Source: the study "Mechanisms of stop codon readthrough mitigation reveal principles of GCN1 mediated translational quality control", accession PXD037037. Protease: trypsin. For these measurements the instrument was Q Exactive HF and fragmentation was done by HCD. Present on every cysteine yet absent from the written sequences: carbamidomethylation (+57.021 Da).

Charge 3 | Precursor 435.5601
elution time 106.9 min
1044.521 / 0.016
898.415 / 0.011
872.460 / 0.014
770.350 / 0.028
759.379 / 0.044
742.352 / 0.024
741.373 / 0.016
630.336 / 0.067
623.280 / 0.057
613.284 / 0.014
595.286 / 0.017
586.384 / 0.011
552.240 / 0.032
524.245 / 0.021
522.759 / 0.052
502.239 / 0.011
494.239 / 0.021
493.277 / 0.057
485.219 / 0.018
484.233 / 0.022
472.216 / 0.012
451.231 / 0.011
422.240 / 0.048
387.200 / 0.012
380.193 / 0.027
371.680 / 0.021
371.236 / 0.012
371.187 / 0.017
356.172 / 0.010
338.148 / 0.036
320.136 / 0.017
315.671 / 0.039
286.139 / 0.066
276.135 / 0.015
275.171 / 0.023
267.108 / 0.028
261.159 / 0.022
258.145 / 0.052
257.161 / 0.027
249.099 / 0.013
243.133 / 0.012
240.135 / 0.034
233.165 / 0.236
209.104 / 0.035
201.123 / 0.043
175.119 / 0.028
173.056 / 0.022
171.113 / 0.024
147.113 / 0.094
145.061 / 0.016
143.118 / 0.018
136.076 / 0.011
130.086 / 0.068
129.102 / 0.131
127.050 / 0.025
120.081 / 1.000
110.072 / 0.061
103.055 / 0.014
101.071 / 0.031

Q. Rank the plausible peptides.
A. FLGDIEHAFQK
Probability correct: 99%

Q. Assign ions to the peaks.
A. Imm-Q at 101.071; Imm-H at 110.072; Imm-F at 120.081; y1-H2O at 129.102; y1-NH3 at 130.086; LG-CO internal at 143.118; GD-CO internal at 145.061; y1 at 147.113; LG internal at 171.113; GD internal at 173.056; HA internal at 209.104; a2 at 233.165; IE internal at 243.133; EH-H2O internal at 249.099; y2-H2O at 257.161; y2-NH3 at 258.145; b2 at 261.159; EH internal at 267.108; y2 at 275.171; FQ internal at 276.135; LGD internal at 286.139; y5^2 at 315.671; EHA-H2O internal at 320.136; EHA internal at 338.148; HAF internal at 356.172; y6-H2O^2 at 371.187; y6-NH3^2 at 371.680; y6^2 at 380.193; y3 at 422.240; IEHA internal at 451.231; HAFQ internal at 484.233; y4 at 493.277; y9^2 at 522.759; y5 at 630.336; y6-H2O at 741.373; y6-NH3 at 742.352; y6 at 759.379; y7 at 872.460

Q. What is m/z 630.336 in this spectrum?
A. At m/z 630.336: y5, corresponding to the last 5 residues (HAFQK), charge 1+.